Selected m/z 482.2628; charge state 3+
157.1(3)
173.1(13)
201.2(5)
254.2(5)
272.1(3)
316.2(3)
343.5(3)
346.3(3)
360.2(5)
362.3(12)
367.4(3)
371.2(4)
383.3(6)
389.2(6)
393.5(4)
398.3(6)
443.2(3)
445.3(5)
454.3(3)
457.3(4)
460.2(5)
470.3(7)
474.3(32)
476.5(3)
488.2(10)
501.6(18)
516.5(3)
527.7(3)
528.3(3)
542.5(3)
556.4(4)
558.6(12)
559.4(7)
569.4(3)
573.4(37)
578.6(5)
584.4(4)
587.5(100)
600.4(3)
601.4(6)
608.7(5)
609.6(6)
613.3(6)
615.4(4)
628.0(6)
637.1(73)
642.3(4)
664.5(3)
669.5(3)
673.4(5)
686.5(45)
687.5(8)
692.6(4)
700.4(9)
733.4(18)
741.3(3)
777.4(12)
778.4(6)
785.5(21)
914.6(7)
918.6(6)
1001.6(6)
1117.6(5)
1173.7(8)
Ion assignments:
  173.1 b2
  254.2 b3-H2O
  272.1 b3
  393.5 y7^2+
  457.3 y4-NH3
  474.3 y4
  501.6 y9^2+
  556.4 y5-NH3
  558.6 y10^2+
  573.4 y5
  587.5 y11^2+
  637.1 y12^2+
  642.3 b7-H2O
  686.5 y6
  741.3 b8-H2O
  785.5 y7
  914.6 y8
  1001.6 y9
  1173.7 y11
Rank 1: ATVGDSEVLVGNRK, probability 0.99
Modified residues: none; Chemical formula: C60H105N19O22; Monoisotopic mass: 1443.7682 Da; Error: -1.1 ppm; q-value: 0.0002; Neutral mass: 1443.767 Da

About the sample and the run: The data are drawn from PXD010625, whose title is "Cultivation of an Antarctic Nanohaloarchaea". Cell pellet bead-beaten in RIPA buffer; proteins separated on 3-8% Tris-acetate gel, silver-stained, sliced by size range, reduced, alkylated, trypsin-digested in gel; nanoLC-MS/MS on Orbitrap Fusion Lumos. Recorded for this sample: run type: fraction series; organism: Candidatus Nanohaloarchaeum antarcticus with Halorubrum lacusprofundi (enrichment co-culture); material: cells (whole cell protein extract); extract: SDS-PAGE gel slice, in-gel trypsin digest; fraction: gel slice 95-175 kDa. Cleavage enzyme: trypsin. The peptides were measured on Orbitrap Fusion Lumos. Expect fragment mass errors of up to 0.5 m/z.